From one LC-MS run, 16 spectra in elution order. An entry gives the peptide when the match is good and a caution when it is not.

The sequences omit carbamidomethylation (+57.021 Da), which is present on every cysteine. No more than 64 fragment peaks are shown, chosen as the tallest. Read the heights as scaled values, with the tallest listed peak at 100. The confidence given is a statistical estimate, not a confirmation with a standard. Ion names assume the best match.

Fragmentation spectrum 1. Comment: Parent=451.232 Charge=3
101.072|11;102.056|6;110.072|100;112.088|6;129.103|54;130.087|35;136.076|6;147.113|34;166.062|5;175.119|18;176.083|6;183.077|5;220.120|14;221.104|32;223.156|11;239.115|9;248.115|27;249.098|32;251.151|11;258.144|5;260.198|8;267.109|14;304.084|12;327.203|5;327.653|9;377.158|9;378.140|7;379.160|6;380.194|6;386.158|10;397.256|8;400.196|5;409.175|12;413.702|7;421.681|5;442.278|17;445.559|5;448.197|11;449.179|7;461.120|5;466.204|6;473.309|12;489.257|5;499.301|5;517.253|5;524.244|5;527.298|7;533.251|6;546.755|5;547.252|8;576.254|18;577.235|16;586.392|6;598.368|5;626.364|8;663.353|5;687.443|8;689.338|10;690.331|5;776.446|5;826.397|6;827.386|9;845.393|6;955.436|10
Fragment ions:
y1: 147.113
y2: 260.198
y3: 397.256
b4: 466.204
b8: 955.436
b9^2: 546.755
y1-H2O: 129.103
y1-NH3: 130.087
b2-H2O: 248.115
b2-NH3: 249.098
b3-H2O: 377.158
b3-NH3: 378.140
b4-H2O: 448.197
b4-NH3: 449.179
b5-H2O: 576.254
b5-NH3: 577.235
b6-H2O: 689.338
b6-NH3: 690.331
b7-H2O: 826.397
b7-NH3: 827.386
b7-H2O^2: 413.702
a1: 101.072
parent-NH3^3: 445.559
int LH-CO: 223.156
int HE-CO: 239.115
int LH: 251.151
int HE: 267.109
int HE(-h2o)H: 386.158
imm. E: 102.056
imm. H: 110.072
Putative IDs:
1. QHEAQLHE(-h2o)HIK (0.80)

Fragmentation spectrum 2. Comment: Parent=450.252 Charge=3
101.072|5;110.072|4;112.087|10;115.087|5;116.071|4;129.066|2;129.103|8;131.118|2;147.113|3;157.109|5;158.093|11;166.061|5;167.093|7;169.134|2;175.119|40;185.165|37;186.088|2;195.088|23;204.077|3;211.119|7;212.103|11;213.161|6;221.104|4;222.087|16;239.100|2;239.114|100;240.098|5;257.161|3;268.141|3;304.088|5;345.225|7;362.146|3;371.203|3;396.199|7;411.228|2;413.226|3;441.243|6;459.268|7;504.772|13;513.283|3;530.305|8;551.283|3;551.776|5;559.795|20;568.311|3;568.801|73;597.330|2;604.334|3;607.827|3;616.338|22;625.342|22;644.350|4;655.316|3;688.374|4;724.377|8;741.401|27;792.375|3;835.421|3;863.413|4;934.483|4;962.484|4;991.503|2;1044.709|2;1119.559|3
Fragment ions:
y1: 175.119
y3: 345.225
y4: 459.268
y5: 530.305
y6: 644.350
y7: 741.401
y7^2: 371.203
y9^2: 504.772
y10^2: 568.801
y11^2: 625.342
b2: 213.161
y1-H2O: 157.109
y1-NH3: 158.093
y2-NH3: 257.161
y5-NH3: 513.283
y7-NH3: 724.377
y9-NH3: 991.503
y10-NH3: 1119.559
b6-NH3: 688.374
a2: 185.165
int NA: 186.088
int PN: 212.103
int QQ(-nh3): 240.098
int Q(-nh3)R: 268.141
int QQ(-nh3)R: 396.199
imm. Q: 101.072
imm. R-NH3: 112.087
Putative IDs:
1. VLQQ(-nh3)RPNANAVR (0.70)

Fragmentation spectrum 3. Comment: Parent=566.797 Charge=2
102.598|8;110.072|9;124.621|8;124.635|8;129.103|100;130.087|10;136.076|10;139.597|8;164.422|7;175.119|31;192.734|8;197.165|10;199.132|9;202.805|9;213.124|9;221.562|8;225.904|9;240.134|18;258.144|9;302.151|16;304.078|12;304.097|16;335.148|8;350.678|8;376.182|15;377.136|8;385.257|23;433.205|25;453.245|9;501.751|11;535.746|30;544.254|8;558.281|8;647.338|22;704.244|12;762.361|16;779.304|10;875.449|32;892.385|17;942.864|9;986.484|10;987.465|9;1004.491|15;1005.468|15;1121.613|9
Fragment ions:
y3: 376.182
y4: 433.205
y6: 647.338
y7: 762.361
y8: 875.449
y9: 1004.491
b2: 258.144
b9: 986.484
y1-H2O: 129.103
y1-NH3: 130.087
y9-NH3: 987.465
b2-H2O: 240.134
parent-NH3^2: 558.281
Putative IDs:
1. KQ(deam)LDTLGNDK (0.99)
Protein: Keratin, type II cytoskeletal 4 (KRT4, P19013); Protein's organism: Homo sapiens

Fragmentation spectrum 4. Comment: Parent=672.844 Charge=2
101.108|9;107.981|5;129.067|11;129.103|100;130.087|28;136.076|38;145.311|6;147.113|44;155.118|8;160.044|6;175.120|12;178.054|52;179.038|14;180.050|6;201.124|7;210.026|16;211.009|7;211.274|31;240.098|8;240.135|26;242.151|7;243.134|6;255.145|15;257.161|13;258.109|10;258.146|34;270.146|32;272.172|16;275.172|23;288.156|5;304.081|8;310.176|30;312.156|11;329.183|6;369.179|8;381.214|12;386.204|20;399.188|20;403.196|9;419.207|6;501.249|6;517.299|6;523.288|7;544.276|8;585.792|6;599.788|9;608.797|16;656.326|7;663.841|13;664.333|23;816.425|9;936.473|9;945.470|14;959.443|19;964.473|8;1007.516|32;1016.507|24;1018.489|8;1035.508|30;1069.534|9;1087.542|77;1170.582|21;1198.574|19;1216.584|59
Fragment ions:
y1: 147.113
y2: 310.176
y3: 381.214
y8: 945.470
y9: 1016.507
y10: 1087.542
y10^2: 544.276
y11: 1216.584
y11^2: 608.797
b2: 258.146
b3: 329.183
b9: 964.473
b10: 1035.508
b11: 1198.574
b11^2: 599.788
y1-H2O: 129.103
y1-NH3: 130.087
y10-H2O: 1069.534
b2-H2O: 240.135
b3-NH3: 312.156
b10-NH3: 1018.489
a1: 101.108
a9: 936.473
a10: 1007.516
a11: 1170.582
parent-H2O^2: 663.841
parent-NH3^2: 664.333
int SL: 201.124
imm. Y: 136.076
Putative IDs:
1. KEAAENSLVAYK, carrying a sodium ion in place of a proton (+21.982 Da) at an undetermined site (0.90)
Protein: 14-3-3 protein epsilon (YWHAE, P62258); Protein's organism: Homo sapiens

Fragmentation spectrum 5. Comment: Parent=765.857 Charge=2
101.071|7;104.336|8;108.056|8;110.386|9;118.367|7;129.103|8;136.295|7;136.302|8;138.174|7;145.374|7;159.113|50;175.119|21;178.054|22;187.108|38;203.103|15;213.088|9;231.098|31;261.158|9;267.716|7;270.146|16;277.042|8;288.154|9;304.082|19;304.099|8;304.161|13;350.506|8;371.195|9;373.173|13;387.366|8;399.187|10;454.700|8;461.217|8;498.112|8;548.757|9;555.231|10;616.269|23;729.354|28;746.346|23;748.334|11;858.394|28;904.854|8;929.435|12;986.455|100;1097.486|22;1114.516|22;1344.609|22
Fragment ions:
y1: 175.119
y2: 304.161
y5: 616.269
y6: 729.354
y7: 858.394
y8: 929.435
y9: 986.455
y10: 1114.516
y12: 1344.609
b2: 187.108
b3: 288.154
y10-NH3: 1097.486
y10-H2O^2: 548.757
b3-H2O: 270.146
b4-H2O: 399.187
a2: 159.113
int TE-CO: 203.103
int TE-H2O: 213.088
int TE: 231.098
int GAEL: 371.195
imm. Q: 101.071
Putative IDs:
1. SVTEQGAELSNE(-h2o)ER (0.45)
2. SVTEQGAELS(-h2o)NEER (0.40)
The fragments leave the site open.
Protein: 14-3-3 protein zeta/delta (YWHAZ, P63104); Protein's organism: Homo sapiens

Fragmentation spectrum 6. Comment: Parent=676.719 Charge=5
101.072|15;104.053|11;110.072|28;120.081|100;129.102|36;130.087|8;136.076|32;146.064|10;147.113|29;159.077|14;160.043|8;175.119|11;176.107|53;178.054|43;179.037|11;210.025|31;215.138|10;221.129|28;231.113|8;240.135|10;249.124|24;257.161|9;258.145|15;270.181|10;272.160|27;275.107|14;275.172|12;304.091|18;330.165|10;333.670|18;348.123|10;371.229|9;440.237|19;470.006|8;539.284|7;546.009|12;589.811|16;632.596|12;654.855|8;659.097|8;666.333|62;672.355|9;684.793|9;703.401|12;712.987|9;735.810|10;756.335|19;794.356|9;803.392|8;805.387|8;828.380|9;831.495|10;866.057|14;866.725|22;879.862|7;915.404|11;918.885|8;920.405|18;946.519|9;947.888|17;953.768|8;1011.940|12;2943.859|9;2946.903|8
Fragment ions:
y1: 175.119
y4: 440.237
y6: 666.333
y6^2: 333.670
y7: 803.392
y13^2: 684.793
y17^2: 947.888
y18^2: 1011.940
y20^3: 756.335
y23^3: 866.057
y24^3: 920.405
b2: 249.124
b2-H2O: 231.113
a2: 221.129
int TG: 159.077
int TL: 215.138
int GLV: 270.181
int TGL: 272.160
int DTL: 330.165
int TGLV: 371.229
imm. Q: 101.072
imm. M: 104.053
imm. H: 110.072
imm. F: 120.081
imm. Y: 136.076
Putative IDs:
1. FTTGLVYDTLMLKHQCTCGSSSSHPEHAGR with an M+2 precursor (0.90)
Protein: Histone deacetylase 4 (HDAC4, P56524); Protein's organism: Homo sapiens

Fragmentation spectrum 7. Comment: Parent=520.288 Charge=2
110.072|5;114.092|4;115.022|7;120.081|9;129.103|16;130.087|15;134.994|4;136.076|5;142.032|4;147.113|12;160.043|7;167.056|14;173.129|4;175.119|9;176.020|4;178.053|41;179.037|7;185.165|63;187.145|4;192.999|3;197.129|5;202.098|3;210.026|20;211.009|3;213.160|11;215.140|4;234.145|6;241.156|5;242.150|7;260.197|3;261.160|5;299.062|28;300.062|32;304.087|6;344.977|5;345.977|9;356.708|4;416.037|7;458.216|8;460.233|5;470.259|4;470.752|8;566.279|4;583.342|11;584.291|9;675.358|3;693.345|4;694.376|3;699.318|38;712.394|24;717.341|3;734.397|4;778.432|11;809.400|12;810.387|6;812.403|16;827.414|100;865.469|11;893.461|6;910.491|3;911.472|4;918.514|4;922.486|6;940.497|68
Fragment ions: none
Putative IDs: unknown

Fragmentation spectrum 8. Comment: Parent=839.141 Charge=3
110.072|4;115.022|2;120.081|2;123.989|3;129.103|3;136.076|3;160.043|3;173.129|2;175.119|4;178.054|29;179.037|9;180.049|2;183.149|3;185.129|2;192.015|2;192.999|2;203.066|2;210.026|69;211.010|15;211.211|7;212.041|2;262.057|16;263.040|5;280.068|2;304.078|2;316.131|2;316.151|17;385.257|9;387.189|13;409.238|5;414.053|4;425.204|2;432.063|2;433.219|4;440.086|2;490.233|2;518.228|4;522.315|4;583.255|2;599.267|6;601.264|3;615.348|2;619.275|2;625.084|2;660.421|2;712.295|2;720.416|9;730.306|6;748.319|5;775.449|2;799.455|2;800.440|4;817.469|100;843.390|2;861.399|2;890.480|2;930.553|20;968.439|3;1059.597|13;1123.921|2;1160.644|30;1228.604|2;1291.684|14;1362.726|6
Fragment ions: none
Putative IDs: no reliable match

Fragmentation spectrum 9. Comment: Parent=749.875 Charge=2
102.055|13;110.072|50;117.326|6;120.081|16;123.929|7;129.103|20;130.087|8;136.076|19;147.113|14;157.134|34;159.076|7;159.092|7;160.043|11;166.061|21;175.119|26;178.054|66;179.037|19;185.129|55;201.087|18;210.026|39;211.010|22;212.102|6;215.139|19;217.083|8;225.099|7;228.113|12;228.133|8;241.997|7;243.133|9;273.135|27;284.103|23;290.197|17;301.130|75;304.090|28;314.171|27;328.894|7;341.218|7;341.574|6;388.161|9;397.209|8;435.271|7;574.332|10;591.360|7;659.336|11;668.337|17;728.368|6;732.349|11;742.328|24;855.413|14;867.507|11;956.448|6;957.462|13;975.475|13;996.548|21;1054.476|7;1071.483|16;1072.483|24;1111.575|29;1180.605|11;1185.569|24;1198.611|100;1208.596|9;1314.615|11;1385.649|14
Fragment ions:
y1: 175.119
y3: 435.271
y4: 591.360
y6: 867.507
y7: 996.548
y8: 1111.575
y9: 1198.611
y10^2: 668.337
b2: 301.130
b3: 388.161
y4-NH3: 574.332
y9-H2O: 1180.605
y10-H2O^2: 659.336
a2: 273.135
imm. E: 102.055
imm. H: 110.072
imm. F: 120.081
imm. Y: 136.076
Putative IDs:
1. YHSDEYIK(fo)FLR (0.90)
Protein: Histone deacetylase 2 (HDAC2, Q92769); Protein's organism: Homo sapiens

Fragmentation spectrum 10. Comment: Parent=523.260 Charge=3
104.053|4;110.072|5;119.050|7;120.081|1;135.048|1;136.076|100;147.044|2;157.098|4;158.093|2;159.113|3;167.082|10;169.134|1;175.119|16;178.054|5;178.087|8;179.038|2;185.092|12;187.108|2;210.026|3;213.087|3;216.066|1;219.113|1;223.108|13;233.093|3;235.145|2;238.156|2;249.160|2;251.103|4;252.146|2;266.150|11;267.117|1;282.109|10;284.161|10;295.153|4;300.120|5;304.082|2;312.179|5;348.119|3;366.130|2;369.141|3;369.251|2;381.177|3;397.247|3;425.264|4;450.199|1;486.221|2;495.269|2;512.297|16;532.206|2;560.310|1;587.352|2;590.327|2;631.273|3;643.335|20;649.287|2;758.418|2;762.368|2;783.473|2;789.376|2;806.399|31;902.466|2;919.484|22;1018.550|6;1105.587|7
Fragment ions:
y1: 175.119
y2: 312.179
y3: 425.264
y4: 512.297
y5: 643.335
y6: 806.399
y7: 919.484
y8: 1018.550
y9: 1105.587
b2: 251.103
b3: 366.130
b6: 649.287
b7: 762.368
y1-NH3: 158.093
y2-NH3: 295.153
y4-NH3: 495.269
y6-NH3: 789.376
b2-H2O: 233.093
b3-H2O: 348.119
b5-H2O: 532.206
b6-H2O: 631.273
a2: 223.108
int PS-CO: 157.098
int SV-CO: 159.113
int PS-H2O: 167.082
int PS: 185.092
int SV: 187.108
int DP: 213.087
int PSV-H2O: 266.150
int SDP-H2O: 282.109
int PSV: 284.161
int SDP: 300.120
int PSVL: 397.247
int PSVLY: 560.310
imm. M: 104.053
imm. H: 110.072
imm. Y: 136.076
Putative IDs:
1. YSDPSVLYMSLHR (0.99)
Protein: Histone deacetylase 4 (HDAC4, P56524); Protein's organism: Homo sapiens

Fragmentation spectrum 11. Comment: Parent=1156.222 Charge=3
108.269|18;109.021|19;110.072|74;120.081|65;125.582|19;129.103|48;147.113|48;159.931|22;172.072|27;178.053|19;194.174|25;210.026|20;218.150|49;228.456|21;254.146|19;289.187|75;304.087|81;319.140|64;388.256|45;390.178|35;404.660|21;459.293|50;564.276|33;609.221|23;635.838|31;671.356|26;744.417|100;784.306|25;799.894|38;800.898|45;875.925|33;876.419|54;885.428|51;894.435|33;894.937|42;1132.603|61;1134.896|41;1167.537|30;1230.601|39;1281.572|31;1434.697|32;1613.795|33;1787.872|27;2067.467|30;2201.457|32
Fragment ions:
y1: 147.113
y2: 218.150
y3: 289.187
y4: 388.256
y5: 459.293
b2: 172.072
b3: 319.140
b4: 390.178
b7: 744.417
b11: 1132.603
b15^2: 799.894
y1-H2O: 129.103
b17-NH3^2: 885.428
int PM(ox)GFC: 609.221
imm. H: 110.072
imm. F: 120.081
Putative IDs:
1. NGFAVVRPPGHHAEESTPM(ox)GFCYFNSVAVAAK with an M+3 precursor (0.80)
2. NGFAVVRPPGHHAEESTPM(ox)GFCYFN(deam)SVAVAAK with an M+2 precursor (0.05)
A deamidated peptide is hard to tell from a heavier isotope of the unmodified one.
Protein: Histone deacetylase 4 (HDAC4, P56524); Protein's organism: Homo sapiens

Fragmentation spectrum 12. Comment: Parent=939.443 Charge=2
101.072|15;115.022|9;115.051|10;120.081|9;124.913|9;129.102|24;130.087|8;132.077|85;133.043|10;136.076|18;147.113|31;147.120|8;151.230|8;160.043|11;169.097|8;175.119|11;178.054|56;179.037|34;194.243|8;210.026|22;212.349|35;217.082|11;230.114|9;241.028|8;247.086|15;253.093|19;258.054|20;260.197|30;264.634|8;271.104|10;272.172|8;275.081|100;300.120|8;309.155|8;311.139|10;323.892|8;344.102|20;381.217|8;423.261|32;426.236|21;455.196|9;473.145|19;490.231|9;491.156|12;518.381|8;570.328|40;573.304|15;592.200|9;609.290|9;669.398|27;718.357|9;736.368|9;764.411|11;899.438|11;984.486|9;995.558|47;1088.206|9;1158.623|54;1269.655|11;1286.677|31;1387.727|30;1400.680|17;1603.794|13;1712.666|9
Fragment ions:
y1: 147.113
y2: 260.197
y3: 423.261
y4: 570.328
y5: 669.398
y8: 995.558
y9: 1158.623
y10: 1286.677
y11: 1387.727
y13: 1603.794
b2: 275.081
b4: 491.156
b5: 592.200
y1-H2O: 129.102
y1-NH3: 130.087
y10-NH3: 1269.655
b2-NH3: 258.054
b3-H2O: 344.102
b4-H2O: 473.145
a2: 247.086
int SE: 217.082
int TQ: 230.114
int FY: 311.139
int E(-h2o)SKV: 426.236
int YE(-h2o)SK: 490.231
imm. Q: 101.072
imm. F: 120.081
imm. C(cam): 133.043
imm. Y: 136.076
Putative IDs:
1. NCSETQYE(-h2o)SKVFYLK (0.45)
2. NCSETQYES(-h2o)KVFYLK (0.40)
The fragments leave the site open.
Protein: 14-3-3 protein gamma (YWHAG, P61981); Protein's organism: Homo sapiens

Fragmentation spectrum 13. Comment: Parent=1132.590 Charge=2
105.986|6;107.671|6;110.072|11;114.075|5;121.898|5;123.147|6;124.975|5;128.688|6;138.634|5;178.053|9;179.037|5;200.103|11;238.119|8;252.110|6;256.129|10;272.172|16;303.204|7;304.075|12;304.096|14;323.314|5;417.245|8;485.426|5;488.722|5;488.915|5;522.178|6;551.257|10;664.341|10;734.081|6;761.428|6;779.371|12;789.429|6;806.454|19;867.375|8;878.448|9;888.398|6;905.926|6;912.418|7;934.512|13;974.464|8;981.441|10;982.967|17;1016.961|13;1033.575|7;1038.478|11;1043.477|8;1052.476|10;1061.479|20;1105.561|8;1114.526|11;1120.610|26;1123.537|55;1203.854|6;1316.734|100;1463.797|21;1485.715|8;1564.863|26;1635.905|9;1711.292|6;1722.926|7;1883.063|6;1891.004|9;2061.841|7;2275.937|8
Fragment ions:
y2: 272.172
y7: 806.454
y8: 934.512
y9: 1033.575
y10: 1120.610
y12: 1316.734
y13: 1463.797
y14: 1564.863
y15: 1635.905
y16: 1722.926
y18: 1891.004
b2: 200.103
y7-NH3: 789.429
int SPA-H2O: 238.119
int SPA: 256.129
Putative IDs:
1. AQSSPASATFPVSVQE(-h2o)PPTKPR (0.45)
2. AQSSPASATFPVSVQEPPT(-h2o)KPR (0.40)
The fragments leave the site open.
Protein: Histone deacetylase 4 (HDAC4, P56524); Protein's organism: Homo sapiens

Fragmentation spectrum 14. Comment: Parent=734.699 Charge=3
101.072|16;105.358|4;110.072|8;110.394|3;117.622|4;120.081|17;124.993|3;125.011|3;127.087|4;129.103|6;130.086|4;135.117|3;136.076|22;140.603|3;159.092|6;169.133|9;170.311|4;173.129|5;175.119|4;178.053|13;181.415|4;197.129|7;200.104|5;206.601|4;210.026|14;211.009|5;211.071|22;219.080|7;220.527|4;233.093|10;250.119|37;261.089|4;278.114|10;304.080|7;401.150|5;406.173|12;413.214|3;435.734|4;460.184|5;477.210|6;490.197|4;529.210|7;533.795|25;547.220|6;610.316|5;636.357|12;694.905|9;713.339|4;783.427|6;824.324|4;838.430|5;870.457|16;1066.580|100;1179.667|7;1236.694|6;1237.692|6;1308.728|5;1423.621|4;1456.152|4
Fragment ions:
y6: 636.357
y7: 783.427
y8: 870.457
y8^2: 435.734
y10: 1066.580
y10^2: 533.795
y11: 1179.667
y12: 1236.694
b2: 278.114
b3: 406.173
b4: 477.210
b7: 824.324
b2-NH3: 261.089
b4-NH3: 460.184
b5-NH3: 547.220
a2: 250.119
int PV-CO: 169.133
int PV: 197.129
int QA: 200.104
int SM: 219.080
imm. Q: 101.072
imm. H: 110.072
imm. F: 120.081
imm. Y: 136.076
y12 13C: 1237.692
Putative IDs:
1. NYQASMEAAGIPVSFGGHRPL (0.99)
Protein: Histone deacetylase 4 (HDAC4, P56524); Protein's organism: Homo sapiens

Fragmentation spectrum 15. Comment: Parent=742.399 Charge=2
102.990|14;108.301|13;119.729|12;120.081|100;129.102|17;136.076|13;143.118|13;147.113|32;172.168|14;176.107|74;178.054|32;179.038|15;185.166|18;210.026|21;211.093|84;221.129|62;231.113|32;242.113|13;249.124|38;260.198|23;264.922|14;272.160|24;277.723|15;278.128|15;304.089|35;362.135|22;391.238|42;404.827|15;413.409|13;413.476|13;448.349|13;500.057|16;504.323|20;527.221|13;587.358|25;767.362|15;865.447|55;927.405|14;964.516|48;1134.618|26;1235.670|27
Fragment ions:
y1: 147.113
y2: 260.198
y3: 391.238
y4: 504.323
y5: 587.358
y7: 865.447
y8: 964.516
y10: 1134.618
y11: 1235.670
b2: 249.124
y1-H2O: 129.102
b2-H2O: 231.113
a2: 221.129
int TGL: 272.160
int YDT(-h2o): 362.135
imm. F: 120.081
imm. Y: 136.076
Putative IDs:
1. FTTGLVYDT(-h2o)LMLK (0.85)
Protein: Histone deacetylase 4 (HDAC4, P56524); Protein's organism: Homo sapiens

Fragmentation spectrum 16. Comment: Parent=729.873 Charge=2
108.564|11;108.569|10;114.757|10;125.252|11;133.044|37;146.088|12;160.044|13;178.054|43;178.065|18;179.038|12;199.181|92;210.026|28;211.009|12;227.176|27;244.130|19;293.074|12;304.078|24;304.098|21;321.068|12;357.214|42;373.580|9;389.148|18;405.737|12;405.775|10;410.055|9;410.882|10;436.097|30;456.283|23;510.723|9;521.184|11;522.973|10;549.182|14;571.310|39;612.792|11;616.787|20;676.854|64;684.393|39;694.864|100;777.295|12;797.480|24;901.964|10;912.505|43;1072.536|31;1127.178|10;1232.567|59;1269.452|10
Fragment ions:
y2: 244.130
y3: 357.214
y4: 456.283
y5: 571.310
y6: 684.393
y7: 797.480
y8: 912.505
y9: 1072.536
y10: 1232.567
y10^2: 616.787
b2: 227.176
a2: 199.181
int CC-CO: 293.074
int CC: 321.068
int CDI: 389.148
int CCD: 436.097
int ICCD: 549.182
imm. C(cam): 133.044
Putative IDs:
1. LICCDILDVLD(-h2o)K (0.90)
Protein: 14-3-3 protein epsilon (YWHAE, P62258); Protein's organism: Homo sapiens

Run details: The sample comes from Homo sapiens. Lysates of SK-LMS-1 cells expressing HDAC4-GFP pulled down with GFP-Trap magnetic agarose, eluted in Laemmli buffer, SDS-PAGE, in-gel trypsin digestion, nano UHPLC-MS/MS Top20 DDA, MaxQuant search. Sample details: strain: SK-LMS-1; material: cell lysate; genotype: HDAC4-GFP expression; treatment: HDAC4-GFP pull-down (GFP-Trap beads); extract: immunoprecipitate, in-gel trypsin digest; method: nano LC-MS/MS, Top20 data-dependent acquisition. Proteolysis was carried out with trypsin. Tandem mass spectra were obtained by HCD.